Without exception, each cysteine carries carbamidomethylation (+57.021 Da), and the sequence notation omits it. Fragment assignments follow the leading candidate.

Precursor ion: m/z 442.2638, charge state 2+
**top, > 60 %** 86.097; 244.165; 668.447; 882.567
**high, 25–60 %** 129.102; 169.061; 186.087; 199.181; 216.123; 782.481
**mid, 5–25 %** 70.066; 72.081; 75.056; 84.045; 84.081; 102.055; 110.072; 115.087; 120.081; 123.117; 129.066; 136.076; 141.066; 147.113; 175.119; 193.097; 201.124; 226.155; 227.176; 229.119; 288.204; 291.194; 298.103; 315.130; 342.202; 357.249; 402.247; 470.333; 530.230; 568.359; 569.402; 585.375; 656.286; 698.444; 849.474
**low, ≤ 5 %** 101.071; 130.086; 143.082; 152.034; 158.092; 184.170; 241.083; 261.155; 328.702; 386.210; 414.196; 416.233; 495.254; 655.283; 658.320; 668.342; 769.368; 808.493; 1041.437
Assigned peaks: [(147.113, "y1 +K"), (244.165, "y2 +P"), (357.249, "y3 +L"), (470.333, "y4 +I"), (569.402, "y5 +V"), (698.444, "y6 +E"), (186.087, "b2 +GQ"), (315.130, "b3 +E"), (414.196, "b4 +V"), (129.102, "y1-H2O"), (130.086, "y1-NH3"), (226.155, "y2-H2O"), (808.493, "y7-H2O"), (169.061, "b2-NH3"), (298.103, "b3-NH3"), (158.092, "a2"), (342.202, "internal-EVI"), (70.066, "immonium P"), (72.081, "immonium V"), (84.045, "immonium E-H2O"), (84.081, "immonium K-NH3"), (86.097, "immonium L/I"), (101.071, "immonium Q"), (102.055, "immonium E")]
Suggested sequence: GQEVILPK
Estimated probability: 50%
Lower-ranked matches: GQEVIIPK (50%)
The sequence fits with Ile and with Leu.

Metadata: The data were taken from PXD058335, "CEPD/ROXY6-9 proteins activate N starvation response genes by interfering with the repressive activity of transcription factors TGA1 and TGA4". Organism of origin: Arabidopsis thaliana. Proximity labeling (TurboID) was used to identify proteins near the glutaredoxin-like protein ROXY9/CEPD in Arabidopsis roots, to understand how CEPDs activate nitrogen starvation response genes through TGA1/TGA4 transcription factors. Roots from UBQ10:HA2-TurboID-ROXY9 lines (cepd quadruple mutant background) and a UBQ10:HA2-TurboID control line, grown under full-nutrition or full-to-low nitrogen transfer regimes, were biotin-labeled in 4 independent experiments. Digestion was done with trypsin. Instrument | Q Exactive HF. Peaks come from MaxQuant's processed lists, in which most multiply charged fragments are given as 1+.